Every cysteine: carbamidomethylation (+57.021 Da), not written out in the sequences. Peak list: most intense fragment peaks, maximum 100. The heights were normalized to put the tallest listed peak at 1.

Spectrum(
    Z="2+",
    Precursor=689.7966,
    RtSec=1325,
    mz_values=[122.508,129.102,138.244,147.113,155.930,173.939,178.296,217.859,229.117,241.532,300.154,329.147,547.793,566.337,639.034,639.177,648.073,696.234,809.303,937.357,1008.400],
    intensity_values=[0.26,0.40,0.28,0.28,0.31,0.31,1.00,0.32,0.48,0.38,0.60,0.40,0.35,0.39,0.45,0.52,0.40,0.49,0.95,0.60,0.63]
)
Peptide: LDAAAQADM[+15.9949]DADR (0.90)
Calculated mass: 1377.5831 Da
Precursor error: -3.2 ppm
Backbone bonds with an ion: 5 of 12
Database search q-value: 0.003
Ions assigned:
| m/z | ion |
|---|---|
| 229.12 | b2 |
| 300.15 | b3 |
| 809.30 | y7 |
| 937.36 | y8 |
| 1008.40 | y9 |

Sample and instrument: Peptides were generated by digestion with trypsin. Measured on LTQ Orbitrap Elite (HCD).